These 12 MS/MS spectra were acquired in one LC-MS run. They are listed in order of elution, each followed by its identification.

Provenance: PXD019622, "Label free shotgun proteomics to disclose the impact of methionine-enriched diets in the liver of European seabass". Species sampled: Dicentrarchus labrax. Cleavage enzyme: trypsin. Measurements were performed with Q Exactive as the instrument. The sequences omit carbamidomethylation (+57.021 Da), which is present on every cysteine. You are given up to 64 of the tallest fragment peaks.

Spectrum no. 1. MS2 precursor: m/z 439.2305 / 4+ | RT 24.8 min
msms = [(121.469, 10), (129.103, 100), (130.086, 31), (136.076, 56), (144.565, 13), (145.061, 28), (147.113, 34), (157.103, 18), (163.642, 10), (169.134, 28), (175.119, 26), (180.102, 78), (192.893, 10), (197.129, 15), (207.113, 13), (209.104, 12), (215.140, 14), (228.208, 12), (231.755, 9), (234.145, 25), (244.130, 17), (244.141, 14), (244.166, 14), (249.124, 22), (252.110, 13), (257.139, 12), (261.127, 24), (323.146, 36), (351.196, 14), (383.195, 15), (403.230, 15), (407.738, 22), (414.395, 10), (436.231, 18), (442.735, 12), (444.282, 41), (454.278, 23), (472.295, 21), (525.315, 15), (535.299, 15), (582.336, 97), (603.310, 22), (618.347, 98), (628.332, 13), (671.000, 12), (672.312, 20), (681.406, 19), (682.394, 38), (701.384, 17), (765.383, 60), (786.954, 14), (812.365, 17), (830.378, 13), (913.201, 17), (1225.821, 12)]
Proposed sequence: SGVYQHVSGSAVGGHAIK [fairly high]
Formula: C76H120N24O24; Protein: Cathepsin B (ctsba, A0A8C4DVG5); Observed mass: 1752.893 Da; Stretches of unproven order: S1-G2, Y4-H6, V7-A11, G14-I17
Annotated peaks: 129.10 (y1-H2O+), 130.09 (y1-NH3+), 136.08 (imm. Y), 145.06 (b2+), 147.11 (y1+), 244.13 (b3+), 252.11 (internal-GGH), 323.15 (internal-GGHA), 525.32 (y5+), 582.34 (y6+), 672.31 (b6+), 681.41 (y7+)

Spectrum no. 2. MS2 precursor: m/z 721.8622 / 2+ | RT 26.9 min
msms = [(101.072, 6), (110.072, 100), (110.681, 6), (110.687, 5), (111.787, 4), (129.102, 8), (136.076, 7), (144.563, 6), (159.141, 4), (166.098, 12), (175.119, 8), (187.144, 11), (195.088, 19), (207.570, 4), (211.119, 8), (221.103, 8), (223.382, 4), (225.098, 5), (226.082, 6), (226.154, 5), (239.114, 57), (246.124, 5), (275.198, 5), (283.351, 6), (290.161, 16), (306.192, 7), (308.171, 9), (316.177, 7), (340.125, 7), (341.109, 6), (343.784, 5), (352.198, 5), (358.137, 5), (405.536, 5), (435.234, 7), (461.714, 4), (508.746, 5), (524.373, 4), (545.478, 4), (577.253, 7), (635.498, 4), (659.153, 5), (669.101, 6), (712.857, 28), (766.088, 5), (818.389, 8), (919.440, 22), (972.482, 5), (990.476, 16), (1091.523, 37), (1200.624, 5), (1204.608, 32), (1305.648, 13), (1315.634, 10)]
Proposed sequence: HTITATLQCAGNR [high]
Formula: C58H99N21O20S; Protein: Sulfite oxidase (suox, A0A8C4EDH6); Observed mass: 1441.710 Da; Stretches of unproven order: L7-Q8, C9-N12
Annotated peaks: 101.07 (imm. Q), 110.07 (imm. H), 175.12 (y1+), 211.12 (a2+), 221.10 (b2-H2O+), 239.11 (b2+), 352.20 (b3+), 435.23 (b4-H2O+), 577.25 (y5+), 712.86 (precursor-H2O++), 818.39 (y7+), 919.44 (y8+), 990.48 (y9+), 1091.52 (y10+), 1204.61 (y11+), 1305.65 (y12+)

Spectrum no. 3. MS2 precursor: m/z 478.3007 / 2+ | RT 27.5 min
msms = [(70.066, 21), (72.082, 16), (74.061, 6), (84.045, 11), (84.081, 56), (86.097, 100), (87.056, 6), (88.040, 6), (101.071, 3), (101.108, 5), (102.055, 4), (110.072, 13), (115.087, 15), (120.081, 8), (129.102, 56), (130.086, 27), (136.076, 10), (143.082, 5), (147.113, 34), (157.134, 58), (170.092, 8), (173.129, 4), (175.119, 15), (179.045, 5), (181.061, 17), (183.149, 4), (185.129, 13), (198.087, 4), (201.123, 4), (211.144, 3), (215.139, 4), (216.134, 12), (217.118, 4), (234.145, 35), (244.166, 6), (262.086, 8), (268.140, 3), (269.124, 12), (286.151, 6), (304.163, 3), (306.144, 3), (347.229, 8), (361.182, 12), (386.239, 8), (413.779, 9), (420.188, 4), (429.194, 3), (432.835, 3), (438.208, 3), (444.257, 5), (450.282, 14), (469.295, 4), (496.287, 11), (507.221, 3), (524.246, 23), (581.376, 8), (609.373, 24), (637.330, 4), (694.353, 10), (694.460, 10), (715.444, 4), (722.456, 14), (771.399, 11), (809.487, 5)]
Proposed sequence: ERPILLSK [high]
Formula: C43H78N12O12; Protein: Hypoxia up-regulated protein 1 (hyou1, A0A8C4DSY5); Observed mass: 954.587 Da; Stretches of unproven order: P3-I4
Annotated peaks: 70.07 (imm. P), 84.05 (imm. E-H2O), 84.08 (imm. K-NH3), 86.10 (imm. L/I), 101.11 (imm. K), 102.06 (a1+), 129.10 (y1-H2O+), 130.09 (y1-NH3+), 147.11 (y1+), 173.13 (internal-LS-CO), 183.15 (internal-PI-CO), 201.12 (internal-LS), 211.14 (internal-PI), 216.13 (y2-H2O+), 217.12 (y2-NH3+), 234.15 (y2+), 268.14 (b2-H2O+), 269.12 (b2-NH3+), 286.15 (b2+), 347.23 (y3+), 413.78 (y7++), 469.30 (precursor-H2O++), 496.29 (b4+), 581.38 (a5+), 609.37 (b5+), 694.46 (a6+), 722.46 (b6+), 809.49 (b7+)

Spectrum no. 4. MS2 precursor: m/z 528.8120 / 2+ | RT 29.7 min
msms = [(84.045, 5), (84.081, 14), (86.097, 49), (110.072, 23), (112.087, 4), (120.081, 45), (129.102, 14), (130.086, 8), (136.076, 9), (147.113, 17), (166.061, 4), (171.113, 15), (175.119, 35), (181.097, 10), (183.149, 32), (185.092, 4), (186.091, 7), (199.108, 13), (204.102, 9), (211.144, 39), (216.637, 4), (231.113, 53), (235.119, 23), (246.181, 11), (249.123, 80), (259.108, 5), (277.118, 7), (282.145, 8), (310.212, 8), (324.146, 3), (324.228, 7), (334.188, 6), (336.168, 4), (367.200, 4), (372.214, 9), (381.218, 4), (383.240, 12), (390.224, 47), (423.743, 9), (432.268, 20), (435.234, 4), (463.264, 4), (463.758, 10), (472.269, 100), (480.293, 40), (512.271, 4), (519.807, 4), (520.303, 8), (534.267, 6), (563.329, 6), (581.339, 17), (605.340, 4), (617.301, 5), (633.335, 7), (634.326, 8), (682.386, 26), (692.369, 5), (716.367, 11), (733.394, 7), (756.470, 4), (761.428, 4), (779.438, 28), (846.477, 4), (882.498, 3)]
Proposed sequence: IPLVSDTRR [high]
Formula: C45H81N15O14; Protein: thioredoxin-dependent peroxiredoxin (A0A8J9S2M9); Observed mass: 1055.609 Da; Stretches of unproven order: S5-D6, T7-R8
Annotated peaks: 86.10 (imm. L/I), 112.09 (imm. R-NH3), 175.12 (y1+), 183.15 (a2+), 211.14 (b2+), 310.21 (internal-PLV), 324.23 (b3+), 367.20 (y6++), 423.74 (y7++), 432.27 (y3+), 463.26 (y8-H2O++), 463.76 (y8-NH3++), 472.27 (y8++), 512.27 (internal-PLVSD), 519.81 (precursor-H2O++), 520.30 (precursor-NH3++), 617.30 (y5-NH3+), 634.33 (y5+), 716.37 (y6-NH3+), 733.39 (y6+), 846.48 (y7+), 882.50 (b8+)
Probable second peptide in the scan: EFPTTPHVK [z=2] - 147.11 (y1+), 246.18 (y2+), 277.12 (b2+), 383.24 (y3+), 480.29 (y4+), 581.34 (y5+), 682.39 (y6+), 779.44 (y7+)

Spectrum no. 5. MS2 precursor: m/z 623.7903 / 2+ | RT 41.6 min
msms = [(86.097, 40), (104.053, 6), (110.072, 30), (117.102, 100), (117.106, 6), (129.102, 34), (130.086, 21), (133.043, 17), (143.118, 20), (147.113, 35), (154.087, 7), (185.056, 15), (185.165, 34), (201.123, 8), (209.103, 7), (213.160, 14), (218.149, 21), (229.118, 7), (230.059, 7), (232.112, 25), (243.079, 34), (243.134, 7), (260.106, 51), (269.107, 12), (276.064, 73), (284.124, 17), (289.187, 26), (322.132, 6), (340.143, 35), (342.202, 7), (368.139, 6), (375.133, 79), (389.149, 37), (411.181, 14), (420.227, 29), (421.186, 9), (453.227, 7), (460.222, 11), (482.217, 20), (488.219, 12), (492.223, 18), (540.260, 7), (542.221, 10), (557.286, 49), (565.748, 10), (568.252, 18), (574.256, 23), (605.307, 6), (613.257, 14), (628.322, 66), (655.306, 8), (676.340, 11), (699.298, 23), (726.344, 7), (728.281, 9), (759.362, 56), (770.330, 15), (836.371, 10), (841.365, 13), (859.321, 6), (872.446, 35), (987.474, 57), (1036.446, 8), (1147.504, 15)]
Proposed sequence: VCDLMAHMAAK [high]
Formula: C51H87N15O15S3; Observed mass: 1245.566 Da; Stretches of unproven order: none
Annotated peaks: 86.10 (imm. L/I), 104.05 (imm. M), 110.07 (imm. H), 129.10 (y1-H2O+), 130.09 (y1-NH3+), 133.04 (imm. C(cam)), 147.11 (y1+), 201.12 (y2-NH3+), 209.10 (internal-AH), 218.15 (y2+), 229.12 (internal-DL), 232.11 (a2+), 260.11 (b2+), 269.11 (internal-HM), 276.06 (internal-CD), 289.19 (y3+), 340.14 (internal-MAH), 375.13 (b3+), 389.15 (internal-CDL), 411.18 (internal-AHMA), 420.23 (y4+), 453.23 (internal-LMAH), 460.22 (a4+), 488.22 (b4+), 540.26 (y5-NH3+), 557.29 (y5+), 565.75 (y10-NH3++), 574.26 (y10++), 628.32 (y6+), 759.36 (y7+), 872.45 (y8+), 987.47 (y9+), 1147.50 (y10+)

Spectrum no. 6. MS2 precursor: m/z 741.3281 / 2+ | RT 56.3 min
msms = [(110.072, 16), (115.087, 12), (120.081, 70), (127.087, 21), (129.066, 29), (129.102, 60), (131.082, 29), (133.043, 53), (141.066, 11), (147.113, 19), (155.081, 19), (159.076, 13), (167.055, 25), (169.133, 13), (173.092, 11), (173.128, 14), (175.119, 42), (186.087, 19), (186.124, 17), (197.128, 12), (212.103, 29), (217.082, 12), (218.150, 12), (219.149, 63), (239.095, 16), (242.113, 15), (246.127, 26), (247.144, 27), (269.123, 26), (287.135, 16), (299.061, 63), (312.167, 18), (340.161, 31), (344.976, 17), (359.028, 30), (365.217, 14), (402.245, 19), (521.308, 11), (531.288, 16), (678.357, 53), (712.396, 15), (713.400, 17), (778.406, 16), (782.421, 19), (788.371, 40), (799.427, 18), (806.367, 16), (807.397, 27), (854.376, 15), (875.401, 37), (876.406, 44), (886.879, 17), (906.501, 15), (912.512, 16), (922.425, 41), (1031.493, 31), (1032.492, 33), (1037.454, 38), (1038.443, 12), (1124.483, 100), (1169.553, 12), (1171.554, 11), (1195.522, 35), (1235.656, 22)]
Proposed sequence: GAGTASDDEFENLR [high]
Formula: C60H92N18O26; Protein: E3 ubiquitin-protein ligase HUWE1 (huwe1, A0A8C4I1S7); Observed mass: 1480.642 Da; Stretches of unproven order: G1-A2, N12-L13
Annotated peaks: 120.08 (imm. F), 129.07 (b2+), 175.12 (y1+), 186.09 (b3+), 269.12 (b4-H2O+), 287.14 (b4+), 340.16 (b5-H2O+), 402.25 (y3+), 531.29 (y4+), 678.36 (y5+), 807.40 (y6+), 922.43 (y7+), 1037.45 (y8+), 1124.48 (y9+), 1195.52 (y10+)
Probable second peptide in the scan: FVSELKEQGVFAK [z=2] - 147.11 (y1+), 218.15 (y2+), 247.14 (b2+), 365.22 (y3+), 521.31 (y5+), 778.41 (y7+), 906.50 (y8+), 1235.66 (y11+)

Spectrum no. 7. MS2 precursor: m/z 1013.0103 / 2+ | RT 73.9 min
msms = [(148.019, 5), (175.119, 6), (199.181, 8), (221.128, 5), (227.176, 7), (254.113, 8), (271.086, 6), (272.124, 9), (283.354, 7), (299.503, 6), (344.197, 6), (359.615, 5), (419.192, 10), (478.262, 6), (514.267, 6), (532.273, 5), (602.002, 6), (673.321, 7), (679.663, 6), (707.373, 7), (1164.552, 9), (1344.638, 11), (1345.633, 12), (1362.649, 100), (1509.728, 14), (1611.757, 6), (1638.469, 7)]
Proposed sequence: LISTTFPTGGTGGEVETTTR [fairly high]
Formula: C86H141N23O33; Observed mass: 2024.006 Da; Stretches of unproven order: S3-T5, P7-T8, G9-E16
Annotated peaks: 175.12 (y1+), 199.18 (a2+), 227.18 (b2+), 478.26 (y4+), 673.32 (y14-NH3++), 1164.55 (y12+), 1344.64 (y14-H2O+), 1345.63 (y14-NH3+), 1362.65 (y14+), 1509.73 (y15+)

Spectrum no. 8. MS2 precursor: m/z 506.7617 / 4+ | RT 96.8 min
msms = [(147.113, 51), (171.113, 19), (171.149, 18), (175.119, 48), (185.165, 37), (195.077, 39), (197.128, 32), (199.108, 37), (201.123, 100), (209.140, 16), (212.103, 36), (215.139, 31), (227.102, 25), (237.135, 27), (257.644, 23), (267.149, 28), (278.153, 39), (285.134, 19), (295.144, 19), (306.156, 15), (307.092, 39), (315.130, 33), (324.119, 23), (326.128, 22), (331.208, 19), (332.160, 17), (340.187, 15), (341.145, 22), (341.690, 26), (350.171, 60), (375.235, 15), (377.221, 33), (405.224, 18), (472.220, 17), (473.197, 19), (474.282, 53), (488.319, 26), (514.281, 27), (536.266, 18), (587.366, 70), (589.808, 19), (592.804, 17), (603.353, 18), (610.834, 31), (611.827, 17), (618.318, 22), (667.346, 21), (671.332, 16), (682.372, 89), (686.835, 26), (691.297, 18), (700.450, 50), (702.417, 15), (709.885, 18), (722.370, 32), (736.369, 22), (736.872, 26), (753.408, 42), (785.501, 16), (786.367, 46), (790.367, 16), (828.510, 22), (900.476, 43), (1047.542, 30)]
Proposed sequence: NPELVVGMHFFAPAHVMK [high]
Formula: C94H142N24O22S2; Protein: Peroxisomal bifunctional enzyme (ehhadh, A0A8C4NT06); Observed mass: 2023.018 Da; Stretches of unproven order: N1-P2, L4-V5, G7-M8, P13-A14
Annotated peaks: 147.11 (y1+), 195.08 (b2-NH3+), 212.10 (b2+), 257.64 (y4++), 278.15 (y2+), 306.16 (internal-PAH), 324.12 (b3-NH3+), 326.13 (internal-GMH), 340.19 (internal-PEL), 341.15 (b3+), 341.69 (y6++), 377.22 (y3+), 405.22 (internal-PAHV), 473.20 (internal-GMHF), 514.28 (y4+), 536.27 (b5-NH3+), 592.80 (y10++), 682.37 (y6+), 686.84 (y12++), 736.37 (y13++), 736.87 (y13++ isotope), 753.41 (y7+), 900.48 (y8+), 1047.54 (y9+)

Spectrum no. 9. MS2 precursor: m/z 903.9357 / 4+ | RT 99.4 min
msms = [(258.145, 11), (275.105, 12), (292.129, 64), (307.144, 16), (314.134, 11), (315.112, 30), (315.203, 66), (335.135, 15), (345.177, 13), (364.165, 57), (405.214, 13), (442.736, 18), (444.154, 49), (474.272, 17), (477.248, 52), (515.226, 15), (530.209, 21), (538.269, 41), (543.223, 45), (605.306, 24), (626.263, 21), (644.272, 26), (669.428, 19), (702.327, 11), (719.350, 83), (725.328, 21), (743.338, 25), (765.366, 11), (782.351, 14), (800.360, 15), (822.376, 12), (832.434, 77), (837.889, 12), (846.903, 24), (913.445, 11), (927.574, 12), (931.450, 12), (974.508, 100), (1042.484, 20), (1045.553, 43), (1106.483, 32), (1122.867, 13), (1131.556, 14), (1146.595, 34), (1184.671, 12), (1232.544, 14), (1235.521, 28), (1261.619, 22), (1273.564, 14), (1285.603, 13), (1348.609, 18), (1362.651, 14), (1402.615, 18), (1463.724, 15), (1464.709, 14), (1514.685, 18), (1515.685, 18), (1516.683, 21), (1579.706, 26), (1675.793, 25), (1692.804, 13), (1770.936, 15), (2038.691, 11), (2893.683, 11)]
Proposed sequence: VFPGCEVTVGIEKDDKYPDTTDTAAAINQLGCK [fairly high]
Formula: C155H246N40O55S2; Protein: Zgc:162944 (zgc:162944, A0A8P4FWI3); Observed mass: 3611.714 Da; Stretches of unproven order: V1-F2, P3-Y17, P18-D19, C32-K33
Annotated peaks: 258.15 (internal-TVG), 307.14 (y2+), 314.13 (internal-PDT), 315.11 (internal-PGC), 364.17 (y3+), 444.15 (internal-PGCE), 477.25 (y4+), 530.21 (internal-PDTTD), 543.22 (internal-PGCEV), 605.31 (y5+), 644.27 (internal-PGCEVT), 702.33 (y6-NH3+), 719.35 (y6+), 832.43 (y7+), 974.51 (y9+), 1045.55 (y10+), 1122.87 (y31+++), 1146.60 (y11+), 1261.62 (y12+), 1463.72 (y14+), 1675.79 (y16+)

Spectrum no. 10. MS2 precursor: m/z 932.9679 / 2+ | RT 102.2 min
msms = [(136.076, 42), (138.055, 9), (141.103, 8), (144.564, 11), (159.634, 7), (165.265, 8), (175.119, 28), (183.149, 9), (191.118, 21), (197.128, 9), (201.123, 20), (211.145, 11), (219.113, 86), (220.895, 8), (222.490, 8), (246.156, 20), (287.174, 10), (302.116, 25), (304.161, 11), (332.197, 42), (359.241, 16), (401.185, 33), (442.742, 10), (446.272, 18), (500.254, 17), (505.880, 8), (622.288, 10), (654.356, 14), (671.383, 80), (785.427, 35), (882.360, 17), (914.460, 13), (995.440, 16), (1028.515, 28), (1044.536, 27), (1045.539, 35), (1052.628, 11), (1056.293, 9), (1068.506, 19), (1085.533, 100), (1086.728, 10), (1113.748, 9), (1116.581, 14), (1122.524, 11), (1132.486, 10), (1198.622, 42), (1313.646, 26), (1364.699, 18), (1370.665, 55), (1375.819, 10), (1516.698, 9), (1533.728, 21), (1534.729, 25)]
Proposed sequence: FALYGDLGNENPQSLAR [high]
Formula: C82H125N23O27; Protein: Purple acid phosphatase (acp7, A0A8C4E857); Observed mass: 1863.921 Da; Stretches of unproven order: F1-A2, P12-Q13
Annotated peaks: 136.08 (imm. Y), 175.12 (y1+), 191.12 (a2+), 201.12 (internal-SL), 219.11 (b2+), 246.16 (y2+), 332.20 (b3+), 359.24 (y3+), 446.27 (y4+), 654.36 (y6-NH3+), 671.38 (y6+), 785.43 (y7+), 914.46 (y8+), 1028.52 (y9+), 1068.51 (y10-NH3+), 1085.53 (y10+), 1198.62 (y11+), 1313.65 (y12+), 1370.67 (y13+), 1516.70 (y14-NH3+), 1533.73 (y14+), 1534.73 (y14+ isotope)

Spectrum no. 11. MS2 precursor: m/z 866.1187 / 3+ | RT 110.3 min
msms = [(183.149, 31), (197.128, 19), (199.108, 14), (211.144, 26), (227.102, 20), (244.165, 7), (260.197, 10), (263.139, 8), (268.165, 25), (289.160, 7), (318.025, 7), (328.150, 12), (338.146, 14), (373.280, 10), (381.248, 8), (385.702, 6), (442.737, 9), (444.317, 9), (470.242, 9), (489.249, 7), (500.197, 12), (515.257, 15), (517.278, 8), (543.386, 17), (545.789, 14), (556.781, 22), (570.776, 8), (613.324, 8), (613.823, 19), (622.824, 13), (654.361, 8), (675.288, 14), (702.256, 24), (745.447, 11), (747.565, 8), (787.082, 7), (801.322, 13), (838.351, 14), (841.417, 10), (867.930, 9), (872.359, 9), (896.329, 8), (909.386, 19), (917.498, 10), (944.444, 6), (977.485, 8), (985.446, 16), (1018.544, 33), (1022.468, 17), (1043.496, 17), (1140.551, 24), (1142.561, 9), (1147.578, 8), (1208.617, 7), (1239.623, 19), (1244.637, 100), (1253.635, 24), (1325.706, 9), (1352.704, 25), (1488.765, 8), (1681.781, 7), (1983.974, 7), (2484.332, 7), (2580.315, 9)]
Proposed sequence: IPVAMAIAHEGYVPETGDSDVALLK [high]
Formula: C116H186N28O37S; Observed mass: 2595.334 Da; Stretches of unproven order: I1-P2, V3-A4, M5-E10, G17-D18, S19-D20, L24-K25
Annotated peaks: 183.15 (a2+), 197.13 (internal-PV), 199.11 (internal-PE-CO), 211.14 (b2+), 227.10 (internal-PE), 260.20 (y2+), 263.14 (internal-YV), 268.17 (internal-PVA), 328.15 (internal-PET), 338.15 (internal-AHE), 373.28 (y3+), 381.25 (b4+), 444.32 (y4+), 470.24 (internal-PVAMA), 500.20 (internal-PETGD), 517.28 (b10++), 543.39 (y5+), 545.79 (b11++), 622.82 (y12++), 745.45 (y7+), 917.50 (y9+), 1018.54 (y10+), 1147.58 (y11+), 1244.64 (y12+), 1253.64 (b12+), 1352.70 (b13+), 1488.77 (y14-H2O+)

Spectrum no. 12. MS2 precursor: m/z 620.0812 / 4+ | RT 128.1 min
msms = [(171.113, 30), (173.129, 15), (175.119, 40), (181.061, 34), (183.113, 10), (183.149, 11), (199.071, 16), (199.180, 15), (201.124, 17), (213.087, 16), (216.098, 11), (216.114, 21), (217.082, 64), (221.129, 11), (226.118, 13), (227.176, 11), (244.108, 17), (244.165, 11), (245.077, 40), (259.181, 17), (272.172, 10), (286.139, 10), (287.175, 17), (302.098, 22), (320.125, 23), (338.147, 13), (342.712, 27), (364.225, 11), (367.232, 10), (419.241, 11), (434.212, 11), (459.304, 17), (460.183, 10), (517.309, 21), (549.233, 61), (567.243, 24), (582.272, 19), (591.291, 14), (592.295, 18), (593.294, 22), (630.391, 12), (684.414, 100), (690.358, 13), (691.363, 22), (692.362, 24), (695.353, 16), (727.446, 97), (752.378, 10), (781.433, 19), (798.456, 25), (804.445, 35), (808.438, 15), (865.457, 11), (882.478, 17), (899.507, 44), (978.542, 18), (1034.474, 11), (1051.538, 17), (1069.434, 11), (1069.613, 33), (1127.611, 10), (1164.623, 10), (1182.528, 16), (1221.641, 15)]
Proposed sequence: DEGWLAEHMLILGITNPQGVKR [fairly high]
Formula: C110H177N31O32S; Protein: phosphoenolpyruvate carboxykinase (GTP) (pck2, A0A8C4DW15); Observed mass: 2476.296 Da; Stretches of unproven order: D1-E2, W4-M9, G13-I14, P17-Q18, G19-K21
Annotated peaks: 175.12 (y1+), 217.08 (a2+), 245.08 (b2+), 302.10 (b3+), 338.15 (internal-AEH), 342.71 (y6++), 459.30 (y4+), 684.41 (y6+), 781.43 (y7-NH3+), 798.46 (y7+), 882.48 (y8-NH3+), 899.51 (y8+), 1069.43 (b9+), 1069.61 (y10+), 1182.53 (b10+)